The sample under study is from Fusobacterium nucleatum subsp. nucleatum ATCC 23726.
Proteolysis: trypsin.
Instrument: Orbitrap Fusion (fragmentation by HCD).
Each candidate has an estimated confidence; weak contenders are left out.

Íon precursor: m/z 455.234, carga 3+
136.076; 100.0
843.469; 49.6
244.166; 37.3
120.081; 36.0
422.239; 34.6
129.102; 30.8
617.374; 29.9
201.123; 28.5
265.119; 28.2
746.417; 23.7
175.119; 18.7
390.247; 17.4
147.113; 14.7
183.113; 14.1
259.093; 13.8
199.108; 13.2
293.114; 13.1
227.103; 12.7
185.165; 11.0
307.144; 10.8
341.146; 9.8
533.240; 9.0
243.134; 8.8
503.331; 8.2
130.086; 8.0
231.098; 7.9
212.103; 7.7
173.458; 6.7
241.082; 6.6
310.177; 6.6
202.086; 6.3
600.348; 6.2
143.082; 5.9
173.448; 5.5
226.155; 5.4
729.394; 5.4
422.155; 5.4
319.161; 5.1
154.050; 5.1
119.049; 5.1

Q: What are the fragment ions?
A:
136.076,Y immonium
175.119,y1
183.113,internal IS-H2O
199.108,internal PE-CO
201.123,internal IS
227.103,internal PE
231.098,internal EE-CO
241.082,internal EE-H2O
259.093,internal EE
265.119,a2
293.114,b2
341.146,internal PEN
390.247,y3
422.155,b3
422.239,y7++
503.331,y4
600.348,y5-NH3
617.374,y5
729.394,y6-NH3
746.417,y6
843.469,y7

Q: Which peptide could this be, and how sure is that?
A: YEEVPENISKR, probability 99%

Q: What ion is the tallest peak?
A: The peak at m/z 136.076 comes from Y immonium, that is, the immonium ion of tyrosine.